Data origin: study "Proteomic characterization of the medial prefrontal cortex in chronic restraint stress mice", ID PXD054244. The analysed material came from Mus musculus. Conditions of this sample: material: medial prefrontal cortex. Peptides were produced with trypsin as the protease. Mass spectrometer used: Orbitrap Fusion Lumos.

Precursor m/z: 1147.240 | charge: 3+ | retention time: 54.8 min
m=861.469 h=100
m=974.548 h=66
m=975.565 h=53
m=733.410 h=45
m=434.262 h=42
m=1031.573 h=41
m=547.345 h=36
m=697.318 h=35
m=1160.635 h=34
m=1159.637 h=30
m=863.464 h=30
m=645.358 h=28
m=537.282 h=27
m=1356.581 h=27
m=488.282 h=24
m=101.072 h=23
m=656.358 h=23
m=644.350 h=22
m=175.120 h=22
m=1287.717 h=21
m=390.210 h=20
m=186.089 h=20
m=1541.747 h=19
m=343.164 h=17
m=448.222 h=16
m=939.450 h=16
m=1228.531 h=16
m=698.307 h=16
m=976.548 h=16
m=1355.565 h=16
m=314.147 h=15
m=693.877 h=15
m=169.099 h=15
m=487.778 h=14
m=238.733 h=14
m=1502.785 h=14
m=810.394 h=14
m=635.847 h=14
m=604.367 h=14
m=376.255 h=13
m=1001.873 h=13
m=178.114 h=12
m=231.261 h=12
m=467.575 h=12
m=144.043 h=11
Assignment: (+304.21)-ELGEQLGQQVDVSAAAAIQC(+57.02)EQLC(+57.02)FSQR, 0.99
Modifications: a TMTpro tag on the N-terminus, carbamidomethylation on C20 and carbamidomethylation on C24
Calculated monoisotopic mass: 3438.6832 Da
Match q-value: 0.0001
Neutral mass: 3438.698 Da
Explained peaks:
| m/z | ion |
|---|---|
| 175.120 | y1 |
| 390.210 | y3 |
| 537.282 | y4 |
| 697.318 | y5 |
| 810.394 | y6 |
| 434.262 | b1 |
| 547.345 | b2 |
| 604.367 | b3 |
| 733.410 | b4 |
| 861.469 | b5 |
| 974.548 | b6 |
| 1031.573 | b7 |
| 1159.637 | b8 |
| 186.089 | GQ internal |
| 314.147 | GQQ internal |
| 343.164 | QVD internal |
| 101.072 | imm(Q) |
| 1160.635 | b8 13C |